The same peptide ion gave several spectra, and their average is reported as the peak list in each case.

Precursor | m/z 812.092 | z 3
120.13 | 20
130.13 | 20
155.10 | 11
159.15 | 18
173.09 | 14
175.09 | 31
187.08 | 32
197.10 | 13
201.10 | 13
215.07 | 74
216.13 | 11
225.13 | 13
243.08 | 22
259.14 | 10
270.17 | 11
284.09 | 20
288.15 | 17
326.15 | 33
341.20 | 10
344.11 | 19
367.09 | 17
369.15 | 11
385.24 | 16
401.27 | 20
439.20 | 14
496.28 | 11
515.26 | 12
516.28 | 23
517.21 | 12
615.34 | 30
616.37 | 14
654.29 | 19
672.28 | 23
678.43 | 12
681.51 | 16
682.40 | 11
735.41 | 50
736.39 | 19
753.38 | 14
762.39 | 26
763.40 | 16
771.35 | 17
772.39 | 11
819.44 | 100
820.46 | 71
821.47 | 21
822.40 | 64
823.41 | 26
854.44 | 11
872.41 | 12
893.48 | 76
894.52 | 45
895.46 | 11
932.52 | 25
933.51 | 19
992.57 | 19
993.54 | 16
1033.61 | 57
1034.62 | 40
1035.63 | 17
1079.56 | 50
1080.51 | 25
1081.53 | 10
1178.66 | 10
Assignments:
ion	m/z
y1+	175.09
y2+	288.15
y3+	401.27
y3++	201.10
y4+	515.26
y6+	735.41
y7+	822.40
y8+	893.48
y9+	992.57
y10+	1079.56
y11+	1178.66
b2+	173.09
b6+	672.28
b7+	771.35
b8+	872.41
y2-H2O+	270.17
b2-H2O+	155.10
b3-H2O+	284.09
b6-H2O+	654.29
b7-H2O+	753.38
b8-H2O+	854.44
b14-H2O++	762.39
y5+ or b12++	678.43
Imm-W	159.15
y6+ 13C	736.39
b7+ 13C	772.39
y7+ 13C	823.41
y8+ 13C	894.52
y10+ 13C	1080.51
Sequences that fit:
* ATEEQLVTPWTVSVASGYNLLR: 99%
Elemental formula: C109H172N28O35
Theoretical neutral mass: 2433.2540 Da
Bonds covered: 14 of 21
Residues the ladder does not order: A1-T2, E3-L6, P9-T11, G17-Y18

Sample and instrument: Species: Zea mays. Fragmented by HCD. Fragment masses are of low resolution, good to about 0.5 m/z.